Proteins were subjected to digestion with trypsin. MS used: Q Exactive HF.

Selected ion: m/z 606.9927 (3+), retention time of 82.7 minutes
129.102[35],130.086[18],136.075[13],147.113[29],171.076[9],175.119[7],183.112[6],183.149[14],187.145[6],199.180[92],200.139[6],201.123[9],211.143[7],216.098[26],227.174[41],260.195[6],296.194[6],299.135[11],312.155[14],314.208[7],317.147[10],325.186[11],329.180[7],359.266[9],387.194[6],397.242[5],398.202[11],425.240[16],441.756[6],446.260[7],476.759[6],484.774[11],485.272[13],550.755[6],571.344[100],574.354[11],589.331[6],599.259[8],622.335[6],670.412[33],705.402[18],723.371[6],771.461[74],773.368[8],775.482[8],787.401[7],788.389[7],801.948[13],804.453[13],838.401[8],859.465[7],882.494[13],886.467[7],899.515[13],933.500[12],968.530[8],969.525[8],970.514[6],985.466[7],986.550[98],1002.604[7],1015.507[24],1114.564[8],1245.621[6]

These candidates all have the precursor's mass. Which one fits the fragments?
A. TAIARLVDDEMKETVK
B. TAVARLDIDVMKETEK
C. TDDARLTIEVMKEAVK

Answer: C

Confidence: confident, 99%
Ion assignments:
m/z 129.102: y1-H2O
m/z 130.086: y1-NH3
m/z 147.113: y1
m/z 387.194: b7++
m/z 446.260: y4
m/z 574.354: y5
m/z 705.402: y6
m/z 773.368: b7
m/z 787.401: b14++
m/z 801.948: y14++
m/z 804.453: y7
m/z 859.465: y15++
m/z 886.467: b8
m/z 933.500: y8
m/z 1015.507: b9
m/z 1114.564: b10
m/z 1245.621: b11
Likely also present: LLSQTVPDVIK [z=2] - b2 227.174, y2 260.195, b3 314.208, y3 359.266, y5 571.344, y6 670.412, y7 771.461, y8 899.515, y9 986.550